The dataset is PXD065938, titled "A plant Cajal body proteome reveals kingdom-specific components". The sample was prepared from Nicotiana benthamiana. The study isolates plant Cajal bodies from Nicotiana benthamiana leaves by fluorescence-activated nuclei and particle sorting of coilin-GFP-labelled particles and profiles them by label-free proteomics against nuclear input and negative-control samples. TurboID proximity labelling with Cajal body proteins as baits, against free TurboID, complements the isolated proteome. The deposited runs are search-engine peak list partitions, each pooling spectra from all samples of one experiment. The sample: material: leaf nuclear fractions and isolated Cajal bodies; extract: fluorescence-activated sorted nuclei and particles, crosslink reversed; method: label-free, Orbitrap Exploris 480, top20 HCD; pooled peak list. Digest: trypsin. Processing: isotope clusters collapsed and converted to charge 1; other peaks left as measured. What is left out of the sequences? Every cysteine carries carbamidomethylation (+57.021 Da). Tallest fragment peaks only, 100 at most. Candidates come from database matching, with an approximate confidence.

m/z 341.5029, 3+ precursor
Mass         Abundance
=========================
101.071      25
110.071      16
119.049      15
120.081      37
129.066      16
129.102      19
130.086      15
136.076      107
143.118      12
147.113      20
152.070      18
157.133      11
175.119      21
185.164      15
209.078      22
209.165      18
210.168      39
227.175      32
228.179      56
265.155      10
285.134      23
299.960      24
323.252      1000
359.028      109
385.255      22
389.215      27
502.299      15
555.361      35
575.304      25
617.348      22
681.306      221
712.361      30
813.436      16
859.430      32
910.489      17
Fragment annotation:
- 147.113: y1 +K
- 575.304: y5
- 712.361: y6 +H
- 859.430: y7 +F
- 129.102: y1-H2O
- 130.086: y1-NH3
- 110.071: imm H
- 120.081: imm F
- 136.076: imm Y
Candidate: YFHAELDK - 0.90
Elemental formula: C48H67N11O14; Intensity explained: 14%; Bonds covered: 4 of 7; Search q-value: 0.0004; Precursor neutral mass: 1021.487 Da; Order taken from the database: A4-D7